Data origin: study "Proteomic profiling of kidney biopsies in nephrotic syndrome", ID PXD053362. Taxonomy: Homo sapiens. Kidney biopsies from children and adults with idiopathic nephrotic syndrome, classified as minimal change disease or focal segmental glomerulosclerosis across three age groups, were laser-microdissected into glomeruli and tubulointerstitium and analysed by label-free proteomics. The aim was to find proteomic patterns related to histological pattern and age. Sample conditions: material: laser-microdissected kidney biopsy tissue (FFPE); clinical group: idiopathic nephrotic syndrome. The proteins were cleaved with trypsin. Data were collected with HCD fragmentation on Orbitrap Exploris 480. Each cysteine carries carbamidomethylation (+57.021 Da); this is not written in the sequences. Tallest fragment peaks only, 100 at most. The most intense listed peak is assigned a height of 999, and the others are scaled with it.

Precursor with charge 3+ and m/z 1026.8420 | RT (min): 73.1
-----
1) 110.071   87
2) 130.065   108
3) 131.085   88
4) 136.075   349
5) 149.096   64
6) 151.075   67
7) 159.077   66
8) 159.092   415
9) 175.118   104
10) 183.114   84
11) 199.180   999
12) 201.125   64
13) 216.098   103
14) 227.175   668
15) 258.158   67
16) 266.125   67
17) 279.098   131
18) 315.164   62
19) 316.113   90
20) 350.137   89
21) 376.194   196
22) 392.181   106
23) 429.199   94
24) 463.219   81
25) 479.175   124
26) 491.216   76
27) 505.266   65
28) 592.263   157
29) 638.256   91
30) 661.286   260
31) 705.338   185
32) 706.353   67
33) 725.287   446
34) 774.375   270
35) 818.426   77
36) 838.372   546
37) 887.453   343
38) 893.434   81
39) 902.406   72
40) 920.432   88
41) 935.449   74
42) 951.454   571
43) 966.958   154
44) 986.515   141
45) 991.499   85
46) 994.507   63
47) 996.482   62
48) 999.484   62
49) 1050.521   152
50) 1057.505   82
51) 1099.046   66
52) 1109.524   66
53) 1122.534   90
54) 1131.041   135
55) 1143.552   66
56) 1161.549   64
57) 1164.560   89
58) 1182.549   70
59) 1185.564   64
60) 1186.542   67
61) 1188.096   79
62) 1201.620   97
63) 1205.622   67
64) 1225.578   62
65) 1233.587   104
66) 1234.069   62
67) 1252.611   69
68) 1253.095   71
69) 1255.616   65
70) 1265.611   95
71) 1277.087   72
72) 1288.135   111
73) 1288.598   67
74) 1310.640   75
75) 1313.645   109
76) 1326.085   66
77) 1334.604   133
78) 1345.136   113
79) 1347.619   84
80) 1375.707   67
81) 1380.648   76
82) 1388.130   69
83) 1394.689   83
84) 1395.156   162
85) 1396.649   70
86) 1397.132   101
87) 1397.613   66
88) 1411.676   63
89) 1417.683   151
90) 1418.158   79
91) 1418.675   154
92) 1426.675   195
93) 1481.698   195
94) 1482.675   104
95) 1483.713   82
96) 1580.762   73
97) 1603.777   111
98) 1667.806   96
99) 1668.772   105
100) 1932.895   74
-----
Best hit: no peptide assigned
Measured neutral mass: 3077.504 Da